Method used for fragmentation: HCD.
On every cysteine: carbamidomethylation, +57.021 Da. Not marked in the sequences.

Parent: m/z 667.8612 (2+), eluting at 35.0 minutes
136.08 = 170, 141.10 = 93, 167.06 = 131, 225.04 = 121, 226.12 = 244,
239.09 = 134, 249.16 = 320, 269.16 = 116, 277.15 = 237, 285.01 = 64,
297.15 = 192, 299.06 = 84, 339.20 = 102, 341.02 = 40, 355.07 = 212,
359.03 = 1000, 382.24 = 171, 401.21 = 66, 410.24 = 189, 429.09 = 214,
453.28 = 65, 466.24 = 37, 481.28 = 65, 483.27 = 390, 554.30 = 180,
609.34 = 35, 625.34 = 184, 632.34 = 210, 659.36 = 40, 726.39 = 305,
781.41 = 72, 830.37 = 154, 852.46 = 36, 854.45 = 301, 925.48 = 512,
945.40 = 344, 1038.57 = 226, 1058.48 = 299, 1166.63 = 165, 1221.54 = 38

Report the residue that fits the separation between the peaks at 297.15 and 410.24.
For a gap of 113.09, the match is leucine or isoleucine (L/I), with residue mass 113.08.

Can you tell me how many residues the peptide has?
Its length is 15 residues.

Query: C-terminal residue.
Residue: arginine (R).

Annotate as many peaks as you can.
483.27: y5, 554.30: y6, 625.34: y7, 726.39: y8, 854.45: y9, 925.48: y10, 1038.57: y11, 1166.63: y13, 632.34: y14 2+, 226.12: b3, 297.15: b4, 410.24: b5, 481.28: b6, 609.34: b7, 781.41: b9, 852.46: b10, 466.24: y5-NH3, 141.10: a2, 269.16: a4, 382.24: a5, 453.28: a6, 659.36: prec-NH3 2+, 339.20: internal-PGAL

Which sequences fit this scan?
- APGALAQTAAPGPGR (99%)

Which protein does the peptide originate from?
Rho-related GTP-binding protein RhoF (RHOF, Q9HBH0), residues 3 to 17.